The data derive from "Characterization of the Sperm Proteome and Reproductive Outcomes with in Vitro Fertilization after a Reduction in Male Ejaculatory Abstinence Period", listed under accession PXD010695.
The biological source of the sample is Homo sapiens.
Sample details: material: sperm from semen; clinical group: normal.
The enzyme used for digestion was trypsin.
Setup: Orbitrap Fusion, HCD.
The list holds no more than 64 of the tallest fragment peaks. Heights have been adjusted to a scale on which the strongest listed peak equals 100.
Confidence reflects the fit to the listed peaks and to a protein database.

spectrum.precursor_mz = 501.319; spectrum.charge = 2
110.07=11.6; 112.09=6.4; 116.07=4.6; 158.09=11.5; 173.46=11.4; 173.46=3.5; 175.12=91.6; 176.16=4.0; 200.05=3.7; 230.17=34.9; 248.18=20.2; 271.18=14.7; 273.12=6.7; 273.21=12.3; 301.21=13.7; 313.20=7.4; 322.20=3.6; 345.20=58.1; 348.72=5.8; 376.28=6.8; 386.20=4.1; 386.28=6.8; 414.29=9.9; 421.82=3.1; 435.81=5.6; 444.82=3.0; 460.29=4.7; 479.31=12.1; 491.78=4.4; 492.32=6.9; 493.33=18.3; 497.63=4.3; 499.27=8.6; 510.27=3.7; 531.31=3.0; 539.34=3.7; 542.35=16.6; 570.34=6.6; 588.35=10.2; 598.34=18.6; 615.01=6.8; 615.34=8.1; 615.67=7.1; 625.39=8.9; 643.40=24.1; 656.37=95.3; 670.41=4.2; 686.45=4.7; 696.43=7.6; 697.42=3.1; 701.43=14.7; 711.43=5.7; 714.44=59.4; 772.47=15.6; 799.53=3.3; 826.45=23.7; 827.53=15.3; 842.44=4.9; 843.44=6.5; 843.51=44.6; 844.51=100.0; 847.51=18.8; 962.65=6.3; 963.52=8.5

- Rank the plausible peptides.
  [TMT6plex]-AIQTAIR
How sure: 90%
Competing matches: [TMT6plex]-AIQTALR (confidence 10%)
Mass alone cannot separate the I and L versions.

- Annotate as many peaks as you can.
  immonium R-NH3 (112.09), y1-NH3 (158.09), y1 (175.12), tag ion (230.17), y2-NH3 (271.18), a1 (273.21), b1 (301.21), b2 (414.29), y4 (460.29), precursor-H2O^2+ (492.32), b3 (542.35), y5 (588.35), b4-H2O (625.39), b4 (643.40), b5-H2O (696.43), y6 (701.43), b5 (714.44)
Likely co-fragmented peptide: [TMT6plex]-DPGVLDR (2+), giving b3 (499.27), b4 (598.34), y6 (656.37), b5 (711.43), b6 (826.45)